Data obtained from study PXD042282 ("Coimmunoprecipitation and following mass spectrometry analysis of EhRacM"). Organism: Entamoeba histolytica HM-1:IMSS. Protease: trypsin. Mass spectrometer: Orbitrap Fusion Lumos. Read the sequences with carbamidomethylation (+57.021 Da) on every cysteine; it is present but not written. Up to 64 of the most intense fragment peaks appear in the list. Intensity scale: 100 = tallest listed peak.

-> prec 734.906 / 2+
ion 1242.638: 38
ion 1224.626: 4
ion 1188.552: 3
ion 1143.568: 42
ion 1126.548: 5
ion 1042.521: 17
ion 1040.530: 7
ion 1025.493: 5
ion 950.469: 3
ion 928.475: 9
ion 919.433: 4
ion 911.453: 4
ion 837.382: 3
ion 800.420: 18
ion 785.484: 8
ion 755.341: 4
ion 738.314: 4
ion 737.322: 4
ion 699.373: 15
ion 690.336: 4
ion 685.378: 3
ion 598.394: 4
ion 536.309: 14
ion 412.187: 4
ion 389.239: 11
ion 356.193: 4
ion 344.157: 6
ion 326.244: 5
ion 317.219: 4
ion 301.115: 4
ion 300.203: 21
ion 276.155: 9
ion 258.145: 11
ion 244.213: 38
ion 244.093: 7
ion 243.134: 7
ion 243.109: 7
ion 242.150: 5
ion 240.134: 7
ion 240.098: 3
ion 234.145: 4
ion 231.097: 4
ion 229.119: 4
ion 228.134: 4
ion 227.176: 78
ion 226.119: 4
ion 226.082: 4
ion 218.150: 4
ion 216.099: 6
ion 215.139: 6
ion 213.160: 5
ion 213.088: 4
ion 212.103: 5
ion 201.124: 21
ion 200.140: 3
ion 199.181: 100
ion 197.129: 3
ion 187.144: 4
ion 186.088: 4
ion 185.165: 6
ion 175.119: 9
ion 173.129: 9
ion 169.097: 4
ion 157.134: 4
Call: IIVTNQTYFIEK
Confidence in the match: high
Not ruled out: none in contention
PTMs: none
Formula: C69H109N15O20
Theoretical neutral mass: 1467.7973 Da
Observed mass: 1467.797 Da
Residues the ladder does not order: E11-K12
Identified fragments:
y2 276.155
y3 389.239
y4 536.309
y5 699.373
y6 800.420
y7 928.475
y8 1042.521
y9 1143.568
y10 1242.638
b2 227.176
b3 326.244
y2-H2O 258.145
y7-NH3 911.453
y8-NH3 1025.493
y9-NH3 1126.548
y10-H2O 1224.626
a2 199.181
int. VT-CO 173.129
int. IV-CO 185.165
int. VT 201.124
int. IV 213.160
int. IE-CO 215.139
int. TN 216.099
int. NQ 243.109
int. IE 243.134
int. TNQ 344.157
int. TYF 412.187